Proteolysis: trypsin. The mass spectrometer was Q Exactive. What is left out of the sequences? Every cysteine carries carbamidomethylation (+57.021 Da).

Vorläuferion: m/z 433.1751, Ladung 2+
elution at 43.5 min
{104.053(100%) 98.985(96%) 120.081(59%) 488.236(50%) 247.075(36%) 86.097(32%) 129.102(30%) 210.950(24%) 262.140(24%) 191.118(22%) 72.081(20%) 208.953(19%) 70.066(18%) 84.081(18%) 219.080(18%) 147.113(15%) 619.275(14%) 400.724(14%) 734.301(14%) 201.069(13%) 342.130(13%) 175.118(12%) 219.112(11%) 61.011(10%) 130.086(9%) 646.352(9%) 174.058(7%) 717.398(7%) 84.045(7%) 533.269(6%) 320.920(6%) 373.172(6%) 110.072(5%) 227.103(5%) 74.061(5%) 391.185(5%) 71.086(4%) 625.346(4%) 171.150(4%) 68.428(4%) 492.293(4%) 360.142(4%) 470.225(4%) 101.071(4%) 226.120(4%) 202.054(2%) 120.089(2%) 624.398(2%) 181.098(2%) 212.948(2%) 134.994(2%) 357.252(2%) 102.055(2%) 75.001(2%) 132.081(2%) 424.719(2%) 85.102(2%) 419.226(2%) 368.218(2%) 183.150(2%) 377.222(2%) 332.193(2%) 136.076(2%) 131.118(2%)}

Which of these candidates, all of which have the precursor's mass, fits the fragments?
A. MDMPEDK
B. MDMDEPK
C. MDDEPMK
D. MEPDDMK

MDMPEDK, choice A.

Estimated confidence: 99%
Assignments: 70.066 -> immonium P, 84.045 -> immonium E-18, 84.081 -> immonium K-17, 102.055 -> immonium E, 104.053 -> immonium M, 129.102 -> y_1-18, 130.086 -> y_1-17, 147.113 -> y_1, 219.080 -> a_2, 247.075 -> b_2, 262.140 -> y_2, 342.130 -> internal-PED, 373.172 -> y_3-18, 391.185 -> y_3, 470.225 -> y_4-18, 488.236 -> y_4, 619.275 -> y_5, 734.301 -> y_6